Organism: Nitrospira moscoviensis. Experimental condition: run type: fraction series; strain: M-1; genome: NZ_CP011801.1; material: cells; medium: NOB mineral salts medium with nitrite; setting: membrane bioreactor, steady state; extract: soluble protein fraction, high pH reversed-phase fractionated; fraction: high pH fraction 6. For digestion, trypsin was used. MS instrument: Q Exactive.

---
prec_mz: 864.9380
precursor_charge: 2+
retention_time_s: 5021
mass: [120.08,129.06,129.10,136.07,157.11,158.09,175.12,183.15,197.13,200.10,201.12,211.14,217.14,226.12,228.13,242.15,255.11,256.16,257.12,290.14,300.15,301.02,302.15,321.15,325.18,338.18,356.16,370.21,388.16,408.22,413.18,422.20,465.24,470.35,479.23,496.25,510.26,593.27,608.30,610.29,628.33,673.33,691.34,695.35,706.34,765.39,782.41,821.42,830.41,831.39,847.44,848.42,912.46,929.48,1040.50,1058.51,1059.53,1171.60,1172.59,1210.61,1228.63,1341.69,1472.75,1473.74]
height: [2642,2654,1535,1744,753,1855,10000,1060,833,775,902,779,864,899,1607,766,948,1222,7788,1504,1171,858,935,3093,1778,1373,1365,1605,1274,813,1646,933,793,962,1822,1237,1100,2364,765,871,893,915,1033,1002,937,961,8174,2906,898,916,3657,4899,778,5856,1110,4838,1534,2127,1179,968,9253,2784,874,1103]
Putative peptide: GAQMLGLEFPGGPAIDR
Estimated probability: 0.99
Modifications: none; Formula: C76H121N21O23S; Precursor error: -2.9 ppm; Backbone bonds with an ion: 11 of 16; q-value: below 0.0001; Protein match: tRNA N6-adenosine threonylcarbamoyltransferase (gcp, A0A0K2GC22); Taxon: Nitrospira moscoviensis; Residues the ladder does not order: G1-A2, P10-G11, G12-I15
Fragment ions: 120.08 = immonium F, 129.06 = b2, 157.11 = y1-H2O, 158.09 = y1-NH3, 175.12 = y1, 200.10 = internal AQ, 226.12 = internal GPA, 257.12 = b3, 290.14 = y2, 300.15 = internal GLE, 302.15 = internal MLG, 388.16 = b4, 465.24 = y9++, 628.33 = y6, 765.39 = y8-NH3, 782.41 = y8, 912.46 = y9-NH3, 929.48 = y9, 1040.50 = y10-H2O, 1058.51 = y10, 1171.60 = y11, 1210.61 = y12-H2O, 1228.63 = y12, 1472.75 = y14